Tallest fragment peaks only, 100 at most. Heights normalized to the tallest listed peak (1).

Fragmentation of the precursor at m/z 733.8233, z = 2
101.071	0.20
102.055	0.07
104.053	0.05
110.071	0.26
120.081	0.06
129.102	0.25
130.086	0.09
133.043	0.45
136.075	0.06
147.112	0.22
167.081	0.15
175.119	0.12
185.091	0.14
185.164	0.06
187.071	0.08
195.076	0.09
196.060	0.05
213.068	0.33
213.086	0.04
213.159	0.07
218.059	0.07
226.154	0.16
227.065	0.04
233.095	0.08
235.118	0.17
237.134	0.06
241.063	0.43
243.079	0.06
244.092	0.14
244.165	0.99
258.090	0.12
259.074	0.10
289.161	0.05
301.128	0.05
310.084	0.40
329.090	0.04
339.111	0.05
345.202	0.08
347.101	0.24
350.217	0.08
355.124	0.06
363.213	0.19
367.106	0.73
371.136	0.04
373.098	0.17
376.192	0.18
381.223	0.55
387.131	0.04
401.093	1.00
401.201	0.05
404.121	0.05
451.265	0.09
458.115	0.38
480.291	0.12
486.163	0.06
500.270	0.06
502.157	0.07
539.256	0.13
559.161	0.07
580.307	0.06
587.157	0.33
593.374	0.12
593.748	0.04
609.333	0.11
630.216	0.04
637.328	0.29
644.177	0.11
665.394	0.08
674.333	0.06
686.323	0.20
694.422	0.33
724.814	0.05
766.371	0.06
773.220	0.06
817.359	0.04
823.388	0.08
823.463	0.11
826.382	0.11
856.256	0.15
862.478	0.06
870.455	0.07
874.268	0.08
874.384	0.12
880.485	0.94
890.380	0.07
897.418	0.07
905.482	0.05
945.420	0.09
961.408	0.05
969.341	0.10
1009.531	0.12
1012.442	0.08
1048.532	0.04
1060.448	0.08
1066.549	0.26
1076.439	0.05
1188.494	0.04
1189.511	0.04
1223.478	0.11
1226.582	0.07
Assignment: C[Pyro-carbamidomethyl]PC[Carbamidomethyl]GEGETLVHPK
Match probability: 0.75
Ion assignments: 401.093 b3, 244.165 y2, 880.485 y8, 381.223 y3, 133.043 C(cam) immonium, 241.063 b2, 458.115 b4, 694.422 y6, 213.068 a2, 587.157 b5, 1066.549 y10, 110.071 H immonium, 129.102 y1-H2O, 347.101 int C[Carbamidomethyl]GE, 147.112 y1, 363.213 y3-H2O, 373.098 a3, 235.118 int HP, 226.154 y2-H2O, 856.256 b8-H2O, 244.092 int GEG, 593.374 y5, 480.291 y4, 1009.531 y9, 258.090 int PC[Carbamidomethyl], 644.177 b6, 1223.478 b11, 823.463 y7, 969.341 b9-H2O, 451.265 int TLVH, 130.086 y1-NH3, 187.071 int GE, 874.268 b8, 350.217 int LVH, 218.059 int C[Carbamidomethyl]G, 559.161 a5, 213.159 int LV, 102.055 E immonium, 1226.582 y11, 862.478 y8-H2O, 773.220 b7, 185.164 int LV-CO, 237.134 int VH, 404.121 int C[Carbamidomethyl]GEG, 724.814 precursor-H2O^2, 401.201 int GETL, 1048.532 y10-H2O, 630.216 int PC[Carbamidomethyl]GEGE, 329.090 int C[Carbamidomethyl]GE-H2O

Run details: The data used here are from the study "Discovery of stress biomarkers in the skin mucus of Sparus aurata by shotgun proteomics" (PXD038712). Sample source (organism): Sparus aurata. Enzyme used for proteolysis: trypsin. The experiment used Q Exactive as its mass spectrometer.